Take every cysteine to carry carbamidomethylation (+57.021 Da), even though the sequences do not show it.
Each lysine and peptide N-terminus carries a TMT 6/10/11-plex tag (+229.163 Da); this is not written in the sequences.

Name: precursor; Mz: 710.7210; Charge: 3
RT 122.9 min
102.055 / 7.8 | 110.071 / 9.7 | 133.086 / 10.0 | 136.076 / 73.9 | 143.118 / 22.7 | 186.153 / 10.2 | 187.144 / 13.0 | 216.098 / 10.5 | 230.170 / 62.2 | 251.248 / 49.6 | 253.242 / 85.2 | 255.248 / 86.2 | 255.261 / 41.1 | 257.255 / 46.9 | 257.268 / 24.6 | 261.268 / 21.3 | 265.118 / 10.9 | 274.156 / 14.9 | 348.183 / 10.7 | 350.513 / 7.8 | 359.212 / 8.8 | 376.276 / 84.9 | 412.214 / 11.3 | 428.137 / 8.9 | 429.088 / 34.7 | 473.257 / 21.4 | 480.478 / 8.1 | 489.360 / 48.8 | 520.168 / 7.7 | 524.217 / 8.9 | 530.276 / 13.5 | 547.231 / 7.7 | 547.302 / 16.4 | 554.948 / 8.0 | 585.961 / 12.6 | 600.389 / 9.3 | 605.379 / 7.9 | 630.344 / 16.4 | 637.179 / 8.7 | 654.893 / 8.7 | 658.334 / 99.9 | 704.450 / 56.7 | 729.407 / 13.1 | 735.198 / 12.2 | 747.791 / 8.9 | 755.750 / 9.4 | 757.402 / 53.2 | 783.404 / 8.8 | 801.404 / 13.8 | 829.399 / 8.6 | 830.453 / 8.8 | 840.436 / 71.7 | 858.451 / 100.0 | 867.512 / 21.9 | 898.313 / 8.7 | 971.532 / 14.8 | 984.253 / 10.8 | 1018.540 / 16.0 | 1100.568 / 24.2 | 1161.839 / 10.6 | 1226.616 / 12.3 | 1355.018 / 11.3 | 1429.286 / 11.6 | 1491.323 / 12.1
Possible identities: {"ENGQVTIEYYSQLK": "99%"}
Elemental formula: C90[13C]8H154N20[15N]2O30; Calculated monoisotopic mass: 2129.1410 Da; Mass error: +0.1 ppm; Cleavages seen: 12 of 13; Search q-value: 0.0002; From protein: Aldehyde dehydrogenase 9 family, member A1a, tandem duplicate 2 (A0A3Q2CWT6); Observed mass: 2129.141 Da; Order not fixed by the main ion series: S11-Q12
Annotation:
102.055 / 7.8 [imm E] | 110.071 / 9.7 [unassigned] | 133.086 / 10.0 [unassigned] | 136.076 / 73.9 [imm Y] | 143.118 / 22.7 [unassigned] | 186.153 / 10.2 [unassigned] | 187.144 / 13.0 [unassigned] | 216.098 / 10.5 [int. SQ] | 230.170 / 62.2 [intact tag] | 251.248 / 49.6 [unassigned] | 253.242 / 85.2 [unassigned] | 255.248 / 86.2 [unassigned] | 255.261 / 41.1 [unassigned] | 257.255 / 46.9 [unassigned] | 257.268 / 24.6 [unassigned] | 261.268 / 21.3 [unassigned] | 265.118 / 10.9 [unassigned] | 274.156 / 14.9 [unassigned] | 348.183 / 10.7 [unassigned] | 350.513 / 7.8 [unassigned] | 359.212 / 8.8 [b1] | 376.276 / 84.9 [y1] | 412.214 / 11.3 [unassigned] | 428.137 / 8.9 [unassigned] | 429.088 / 34.7 [unassigned] | 473.257 / 21.4 [b2] | 480.478 / 8.1 [unassigned] | 489.360 / 48.8 [y2] | 520.168 / 7.7 [unassigned] | 524.217 / 8.9 [unassigned] | 530.276 / 13.5 [b3] | 547.231 / 7.7 [unassigned] | 547.302 / 16.4 [unassigned] | 554.948 / 8.0 [unassigned] | 585.961 / 12.6 [unassigned] | 600.389 / 9.3 [y3-NH3] | 605.379 / 7.9 [unassigned] | 630.344 / 16.4 [a4] | 637.179 / 8.7 [unassigned] | 654.893 / 8.7 [unassigned] | 658.334 / 99.9 [b4] | 704.450 / 56.7 [y4] | 729.407 / 13.1 [a5] | 735.198 / 12.2 [unassigned] | 747.791 / 8.9 [unassigned] | 755.750 / 9.4 [unassigned] | 757.402 / 53.2 [b5] | 783.404 / 8.8 [unassigned] | 801.404 / 13.8 [unassigned] | 829.399 / 8.6 [unassigned] | 830.453 / 8.8 [a6] | 840.436 / 71.7 [b6-H2O] | 858.451 / 100.0 [b6] | 867.512 / 21.9 [y5] | 898.313 / 8.7 [unassigned] | 971.532 / 14.8 [b7] | 984.253 / 10.8 [unassigned] | 1018.540 / 16.0 [unassigned] | 1100.568 / 24.2 [b8] | 1161.839 / 10.6 [unassigned] | 1226.616 / 12.3 [unassigned] | 1355.018 / 11.3 [unassigned] | 1429.286 / 11.6 [unassigned] | 1491.323 / 12.1 [unassigned]

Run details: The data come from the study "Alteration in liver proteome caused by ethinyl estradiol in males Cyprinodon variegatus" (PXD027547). Taxon: Cyprinodon variegatus. Sample conditions: run type: fraction series; material: liver; sex: male; TMT mix: 5 ethinyl estradiol 100 ng/L pools and 5 solvent control (DMSO) pools; time: 7 days exposure. The protease used was trypsin. Data acquired on LTQ Orbitrap Elite.